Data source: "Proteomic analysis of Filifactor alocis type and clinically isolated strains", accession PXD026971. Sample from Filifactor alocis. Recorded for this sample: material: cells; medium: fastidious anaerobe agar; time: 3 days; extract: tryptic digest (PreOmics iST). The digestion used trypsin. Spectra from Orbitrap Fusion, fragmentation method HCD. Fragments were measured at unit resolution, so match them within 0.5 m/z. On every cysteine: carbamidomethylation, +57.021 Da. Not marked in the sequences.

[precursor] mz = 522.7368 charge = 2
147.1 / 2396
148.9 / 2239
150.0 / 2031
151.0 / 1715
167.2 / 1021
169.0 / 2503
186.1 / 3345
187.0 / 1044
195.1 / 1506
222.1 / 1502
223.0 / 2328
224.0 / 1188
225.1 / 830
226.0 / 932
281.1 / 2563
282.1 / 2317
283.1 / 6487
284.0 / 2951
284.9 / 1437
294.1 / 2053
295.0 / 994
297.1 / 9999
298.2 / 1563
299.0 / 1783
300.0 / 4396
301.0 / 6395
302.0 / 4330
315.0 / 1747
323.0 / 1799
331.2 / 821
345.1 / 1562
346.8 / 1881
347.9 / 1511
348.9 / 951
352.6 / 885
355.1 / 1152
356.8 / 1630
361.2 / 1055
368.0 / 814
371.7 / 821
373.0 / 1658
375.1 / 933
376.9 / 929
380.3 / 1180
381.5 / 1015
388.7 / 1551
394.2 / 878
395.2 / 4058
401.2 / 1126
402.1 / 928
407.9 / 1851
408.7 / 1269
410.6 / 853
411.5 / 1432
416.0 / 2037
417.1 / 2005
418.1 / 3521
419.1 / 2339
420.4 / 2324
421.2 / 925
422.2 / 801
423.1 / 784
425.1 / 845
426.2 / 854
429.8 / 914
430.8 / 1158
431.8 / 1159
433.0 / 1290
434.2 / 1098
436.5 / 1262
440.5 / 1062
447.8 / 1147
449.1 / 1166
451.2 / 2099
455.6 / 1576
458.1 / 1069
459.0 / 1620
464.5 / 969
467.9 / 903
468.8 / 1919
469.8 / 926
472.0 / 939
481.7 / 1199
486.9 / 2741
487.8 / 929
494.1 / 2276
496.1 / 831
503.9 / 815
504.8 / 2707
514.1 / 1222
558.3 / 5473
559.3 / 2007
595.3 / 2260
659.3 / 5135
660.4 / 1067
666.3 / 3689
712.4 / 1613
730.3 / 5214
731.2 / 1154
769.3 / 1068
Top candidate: EGQATYTM[Oxidation]K
Chance of being right: 99%
Mods: oxidation on M8 | Elemental formula: C43H69N11O17S | Theoretical neutral mass: 1043.4594 Da | Mass error: -0.3 ppm | Intensity explained: 22% | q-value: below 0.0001 | Protein's organism: Filifactor alocis | Neutral mass: 1043.459 Da
Annotated peaks: 297.1 (b3-H2O); 558.3 (y4); 730.3 (y6); 659.3 (y5); 395.2 (y3); 169.0 (b2-H2O); 147.1 (y1); 294.1 (y2); 559.3 (y4 isotope); 731.2 (y6 isotope); 660.4 (y5 isotope)